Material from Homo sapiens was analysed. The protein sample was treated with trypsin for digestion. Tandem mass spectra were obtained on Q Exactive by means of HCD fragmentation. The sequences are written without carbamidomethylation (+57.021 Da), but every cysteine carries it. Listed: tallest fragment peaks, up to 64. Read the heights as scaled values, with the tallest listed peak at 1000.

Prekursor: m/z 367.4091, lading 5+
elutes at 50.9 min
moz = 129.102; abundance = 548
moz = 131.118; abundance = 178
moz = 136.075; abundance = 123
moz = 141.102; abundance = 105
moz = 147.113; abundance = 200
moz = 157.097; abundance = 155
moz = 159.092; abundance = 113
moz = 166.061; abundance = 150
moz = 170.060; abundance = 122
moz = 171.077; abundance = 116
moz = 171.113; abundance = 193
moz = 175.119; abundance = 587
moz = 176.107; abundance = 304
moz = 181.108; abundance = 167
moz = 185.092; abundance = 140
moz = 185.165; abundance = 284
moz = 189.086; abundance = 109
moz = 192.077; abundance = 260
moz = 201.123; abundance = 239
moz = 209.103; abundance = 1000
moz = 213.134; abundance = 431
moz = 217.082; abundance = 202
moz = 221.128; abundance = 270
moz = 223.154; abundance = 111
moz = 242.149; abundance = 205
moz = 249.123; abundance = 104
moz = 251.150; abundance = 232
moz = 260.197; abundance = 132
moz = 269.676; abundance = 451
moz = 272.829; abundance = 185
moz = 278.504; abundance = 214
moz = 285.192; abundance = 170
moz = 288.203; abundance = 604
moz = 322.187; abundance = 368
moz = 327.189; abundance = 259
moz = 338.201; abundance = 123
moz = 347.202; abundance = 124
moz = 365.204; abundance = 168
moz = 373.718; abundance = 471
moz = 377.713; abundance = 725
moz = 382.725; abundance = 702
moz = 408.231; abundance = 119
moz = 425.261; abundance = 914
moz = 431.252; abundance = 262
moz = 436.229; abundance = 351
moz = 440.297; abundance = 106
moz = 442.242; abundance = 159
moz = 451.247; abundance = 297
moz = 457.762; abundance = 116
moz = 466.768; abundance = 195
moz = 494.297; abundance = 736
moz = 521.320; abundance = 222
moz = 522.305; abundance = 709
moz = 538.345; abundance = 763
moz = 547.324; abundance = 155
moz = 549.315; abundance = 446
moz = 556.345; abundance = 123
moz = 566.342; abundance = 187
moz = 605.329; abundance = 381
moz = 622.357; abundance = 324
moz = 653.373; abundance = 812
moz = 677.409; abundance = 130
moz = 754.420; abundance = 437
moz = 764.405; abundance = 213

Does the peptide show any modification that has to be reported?
No, none.

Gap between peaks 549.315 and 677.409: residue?
The two peaks differ by 128.094; this matches lysine (K), residue mass 128.095.

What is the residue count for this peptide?
Number of residues: 16.

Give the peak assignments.
- y1, 175.119
- y2, 288.203
- y3, 425.261
- y3++, 213.134
- y4, 538.345
- y4++, 269.676
- y5, 653.373
- y5++, 327.189
- y6, 754.420
- y6++, 377.713
- y7++, 451.247
- b2, 209.103
- b3, 322.187
- b4, 436.229
- b5, 549.315
- b6, 677.409
- b7++, 382.725
- b8++, 431.252
- b9++, 466.768
- y3-NH3, 408.231
- y4-NH3, 521.320
- y7-H2O++, 442.242
- b7-H2O++, 373.718
- b9-H2O++, 457.762
- b14-H2O++, 764.405
- a2, 181.108
- int(SP-CO), 157.097
- int(SP), 185.092
- int(TD-CO), 189.086
- int(TD), 217.082
- int(FT-CO), 221.128
- int(HL-CO), 223.154
- int(FT), 249.123
- int(HL), 251.150

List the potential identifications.
AHLNIKSPAFTDLHLR [secure]

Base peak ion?
The identity of the m/z 209.103 peak is b2: the first 2 residues (AH), charge 1+.